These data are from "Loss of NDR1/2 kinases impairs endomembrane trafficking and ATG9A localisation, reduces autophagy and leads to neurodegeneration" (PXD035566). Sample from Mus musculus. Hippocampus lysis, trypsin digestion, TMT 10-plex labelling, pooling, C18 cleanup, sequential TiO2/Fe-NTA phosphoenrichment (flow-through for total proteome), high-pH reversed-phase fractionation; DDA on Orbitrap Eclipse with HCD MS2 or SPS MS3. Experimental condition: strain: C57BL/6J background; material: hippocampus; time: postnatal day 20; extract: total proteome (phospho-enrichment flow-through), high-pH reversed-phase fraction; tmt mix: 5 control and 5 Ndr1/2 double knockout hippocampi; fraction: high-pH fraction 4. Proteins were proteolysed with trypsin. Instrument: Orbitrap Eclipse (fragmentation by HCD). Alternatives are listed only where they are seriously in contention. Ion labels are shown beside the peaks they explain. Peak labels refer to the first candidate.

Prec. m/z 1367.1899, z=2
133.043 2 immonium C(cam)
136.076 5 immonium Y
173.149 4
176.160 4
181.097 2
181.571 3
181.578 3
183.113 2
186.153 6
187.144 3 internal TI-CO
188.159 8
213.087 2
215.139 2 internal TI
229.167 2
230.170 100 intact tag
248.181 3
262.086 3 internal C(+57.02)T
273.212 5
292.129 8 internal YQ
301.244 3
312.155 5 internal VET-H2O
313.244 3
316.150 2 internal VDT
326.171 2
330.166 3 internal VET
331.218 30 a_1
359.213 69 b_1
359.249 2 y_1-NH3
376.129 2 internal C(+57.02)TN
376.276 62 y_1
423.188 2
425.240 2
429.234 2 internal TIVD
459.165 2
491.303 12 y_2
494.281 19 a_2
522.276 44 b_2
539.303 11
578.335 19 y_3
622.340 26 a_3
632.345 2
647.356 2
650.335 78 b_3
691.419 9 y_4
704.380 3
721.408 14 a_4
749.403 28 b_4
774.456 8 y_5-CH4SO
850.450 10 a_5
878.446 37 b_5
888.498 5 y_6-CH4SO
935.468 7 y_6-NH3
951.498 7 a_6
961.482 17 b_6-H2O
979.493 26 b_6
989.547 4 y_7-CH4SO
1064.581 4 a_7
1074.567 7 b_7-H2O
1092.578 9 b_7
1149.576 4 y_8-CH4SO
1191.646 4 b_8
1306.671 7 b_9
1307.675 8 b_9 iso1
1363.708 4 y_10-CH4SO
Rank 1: (+229.16)-EYQVETIVDTLC(+57.02)TNM(+15.99)LSDK(+229.16) (99%)
Modified residues: a TMT 6/10/11-plex tag on the N-terminus, carbamidomethylation on C12, oxidation on M15 and a TMT 6/10/11-plex tag on K19 | Mass error: -0.1 ppm | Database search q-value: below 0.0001 | Protein: Cullin-associated NEDD8-dissociated protein 1 (Cand1, Q6ZQ38) | Position in protein: 81-99 | Species: Mus musculus | Measured neutral mass: 2732.365 Da | Order not shown by the fragments: T10-M15